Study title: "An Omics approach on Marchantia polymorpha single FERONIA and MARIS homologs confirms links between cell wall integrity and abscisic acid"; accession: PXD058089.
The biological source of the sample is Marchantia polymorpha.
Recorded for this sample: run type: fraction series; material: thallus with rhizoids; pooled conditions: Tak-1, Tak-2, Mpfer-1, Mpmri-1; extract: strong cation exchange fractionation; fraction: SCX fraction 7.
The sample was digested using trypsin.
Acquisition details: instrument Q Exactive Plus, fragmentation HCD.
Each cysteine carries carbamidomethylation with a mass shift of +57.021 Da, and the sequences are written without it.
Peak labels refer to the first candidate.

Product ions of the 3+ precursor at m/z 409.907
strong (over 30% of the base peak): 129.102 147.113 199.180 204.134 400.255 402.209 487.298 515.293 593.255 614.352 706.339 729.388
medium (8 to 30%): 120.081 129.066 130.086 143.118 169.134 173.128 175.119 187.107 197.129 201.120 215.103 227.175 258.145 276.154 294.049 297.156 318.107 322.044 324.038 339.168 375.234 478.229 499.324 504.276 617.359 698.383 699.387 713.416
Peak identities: 147.11 (y1 +K) | 204.13 (y2 +G) | 400.26 (y4 +PV) | 499.32 (y5 +V) | 713.42 (y7 +VD) | 402.21 (b4) | 515.29 (b5 +I) | 729.39 (b7 +VD) | 129.10 (y1-H2O) | 130.09 (y1-NH3) | 187.11 (y2-NH3) | 504.28 (b10-NH3²⁺) | 487.30 (a5) | 614.35 (precursor²⁺) | 169.13 (internal VP-CO) | 197.13 (internal VP) | 215.10 (internal VD) | 258.15 (internal GSI)
Rank 1: RTGSIVDVPVGK, 0.99
Modifications: none
Matched intensity: 54%
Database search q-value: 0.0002
Species: Marchantia polymorpha
Precursor neutral mass: 1226.699 Da
Order not fixed by the main ion series: R1-S4, V6-D7, P9-V10